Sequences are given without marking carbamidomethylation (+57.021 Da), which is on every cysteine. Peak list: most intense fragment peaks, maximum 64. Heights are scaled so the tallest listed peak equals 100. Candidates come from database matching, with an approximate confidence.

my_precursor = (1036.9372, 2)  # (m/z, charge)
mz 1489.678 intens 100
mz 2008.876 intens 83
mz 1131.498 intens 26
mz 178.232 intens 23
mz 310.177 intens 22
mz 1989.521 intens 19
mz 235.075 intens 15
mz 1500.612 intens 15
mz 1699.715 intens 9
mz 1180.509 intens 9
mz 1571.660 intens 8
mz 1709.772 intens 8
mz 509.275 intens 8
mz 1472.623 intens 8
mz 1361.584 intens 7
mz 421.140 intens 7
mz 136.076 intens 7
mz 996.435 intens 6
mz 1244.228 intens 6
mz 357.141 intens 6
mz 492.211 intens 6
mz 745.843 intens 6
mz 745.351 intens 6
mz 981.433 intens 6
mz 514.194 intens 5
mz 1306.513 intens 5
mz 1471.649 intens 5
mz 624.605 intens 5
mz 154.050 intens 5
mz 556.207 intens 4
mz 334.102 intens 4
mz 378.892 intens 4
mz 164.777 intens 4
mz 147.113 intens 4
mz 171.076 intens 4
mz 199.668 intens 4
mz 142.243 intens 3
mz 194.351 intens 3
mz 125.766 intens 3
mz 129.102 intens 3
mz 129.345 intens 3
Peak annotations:
y(1)-H2O	129.10
Y immonium	136.08
y(1)	147.11
b(2)-CH4SO	171.08
b(2)	235.08
y(2)	310.18
b(4)-CH4SO	357.14
b(4)	421.14
y(4)	509.28
internal E(na)AQY	514.19
y(12)++	745.35
y(12)-H2O	1471.65
y(12)	1489.68
b(13)-CH4SO	1500.61
b(15)-CH4SO	1699.72
y(14)	1709.77
Candidate: SM(ox)EGYPFNPCLTEAQYK with a sodium ion in place of a proton (+21.982 Da); the site is not settled, 90%
Observed mass: 2071.860 Da

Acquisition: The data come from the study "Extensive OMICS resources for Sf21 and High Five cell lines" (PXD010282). The study covers Spodoptera frugiperda and Trichoplusia ni. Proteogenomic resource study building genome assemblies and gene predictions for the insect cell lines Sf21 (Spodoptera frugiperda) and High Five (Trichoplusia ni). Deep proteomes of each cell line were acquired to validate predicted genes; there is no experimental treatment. Sample details: strain: High Five; material: cells; extract: tryptic peptides, high pH reversed-phase prefractionated; method: MaxQuant Andromeda peak list, HCD FTMS. The sample was digested using trypsin. Fragment peaks have been charge-reduced to 1+ wherever their charge could be determined.